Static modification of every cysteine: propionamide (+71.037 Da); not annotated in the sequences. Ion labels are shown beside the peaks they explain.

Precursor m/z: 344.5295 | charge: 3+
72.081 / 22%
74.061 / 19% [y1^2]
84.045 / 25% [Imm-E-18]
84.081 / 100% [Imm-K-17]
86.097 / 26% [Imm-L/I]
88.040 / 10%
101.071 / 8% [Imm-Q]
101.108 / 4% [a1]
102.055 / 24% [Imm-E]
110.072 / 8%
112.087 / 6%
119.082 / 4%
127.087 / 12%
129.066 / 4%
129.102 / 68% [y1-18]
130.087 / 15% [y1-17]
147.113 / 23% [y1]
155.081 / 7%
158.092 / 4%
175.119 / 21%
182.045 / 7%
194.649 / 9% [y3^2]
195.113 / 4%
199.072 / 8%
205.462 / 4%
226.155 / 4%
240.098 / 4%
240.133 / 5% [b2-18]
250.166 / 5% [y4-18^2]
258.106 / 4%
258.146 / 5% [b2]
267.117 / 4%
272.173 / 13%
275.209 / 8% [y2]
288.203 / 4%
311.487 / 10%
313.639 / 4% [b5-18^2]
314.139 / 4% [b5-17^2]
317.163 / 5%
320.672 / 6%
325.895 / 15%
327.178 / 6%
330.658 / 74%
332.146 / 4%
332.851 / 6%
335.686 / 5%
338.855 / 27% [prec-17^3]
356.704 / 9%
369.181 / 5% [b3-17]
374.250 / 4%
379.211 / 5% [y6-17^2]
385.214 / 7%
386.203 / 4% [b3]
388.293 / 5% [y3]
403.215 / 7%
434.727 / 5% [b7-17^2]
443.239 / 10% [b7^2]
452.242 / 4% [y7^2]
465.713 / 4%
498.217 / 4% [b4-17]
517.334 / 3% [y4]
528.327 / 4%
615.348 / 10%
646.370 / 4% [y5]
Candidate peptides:
* KEQEELKK (prob. 0.99)
Modified residues: none
Chemical formula: C44H78N12O16
Calculated monoisotopic mass: 1030.5659 Da
Mass error: +0.8 ppm
Matched intensity: 57%
Backbone bonds with an ion: 7 of 7
Neutral mass: 1030.567 Da
Order not shown by the fragments: none

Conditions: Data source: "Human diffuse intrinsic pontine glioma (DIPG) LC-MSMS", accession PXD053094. The sample material stems from Homo sapiens. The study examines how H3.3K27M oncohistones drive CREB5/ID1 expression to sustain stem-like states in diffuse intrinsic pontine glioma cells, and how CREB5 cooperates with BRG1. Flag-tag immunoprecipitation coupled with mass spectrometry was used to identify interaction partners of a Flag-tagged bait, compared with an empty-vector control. Recorded for this sample: material: anti-Flag immunoprecipitate from whole-cell lysate; extract: Flag affinity pull-down, SDS-PAGE gel bands. The digest was prepared with trypsin. How were the spectra acquired? On Q Exactive HF, using HCD.